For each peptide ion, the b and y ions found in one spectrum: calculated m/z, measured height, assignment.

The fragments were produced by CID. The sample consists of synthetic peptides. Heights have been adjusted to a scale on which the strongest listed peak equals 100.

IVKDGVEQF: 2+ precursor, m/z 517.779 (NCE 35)
166.086	5	y1+
213.160	17	b2+
294.145	5	y2+
341.255	4	b3+
371.211	4	b7++
411.703	1	y7++
423.187	6	y3+
435.240	17	b8++
456.282	5	b4+
461.237	8	y8++
579.277	2	y5+
612.372	14	b6+
694.304	18	y6+
741.414	15	b7+
822.399	100	y7+
869.473	17	b8+
921.468	10	y8+

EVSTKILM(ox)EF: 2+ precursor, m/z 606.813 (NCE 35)
229.118	11	b2+
273.150	2	b5++
295.129	36	y2+
316.150	2	b3+
329.692	1	b6++
398.717	11	y6++
417.198	3	b4+
442.164	81	y3+
459.752	18	b8++
492.757	23	y8++
524.273	100	b9++
542.291	7	y9++
545.293	11	b5+
555.248	25	y4+
658.377	9	b6+
668.332	36	y5+
771.461	24	b7+
796.427	18	y6+
897.475	8	y7+
918.496	64	b8+
984.507	47	y8+
1047.539	24	b9+

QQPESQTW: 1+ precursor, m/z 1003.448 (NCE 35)
434.203	1	y3+
483.220	1	b4+
521.235	2	y4+
570.252	2	b5+
698.310	9	b6+
747.331	100	y6+
799.358	11	b7+

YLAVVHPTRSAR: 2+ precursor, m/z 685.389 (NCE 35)
246.156	10	y2+
277.155	71	b2+
333.188	29	y3+
342.197	2	b6++
344.198	5	y6++
348.192	93	b3+
390.724	5	b7++
412.728	48	y7++
441.248	2	b8++
447.260	74	b4+
462.262	21	y8++
489.289	10	y4+
511.796	52	y9++
519.298	14	b9++
546.329	36	b5+
547.315	81	y10++
562.814	21	b10++
590.337	17	y5+
598.333	24	b11++
603.857	29	y11++
687.390	5	y6+
780.440	7	b7+
824.449	100	y7+
881.488	10	b8+
923.517	24	y8+
1022.585	5	y9+
1037.589	19	b9+
1093.623	12	y10+
1124.621	12	b10+
1195.658	79	b11+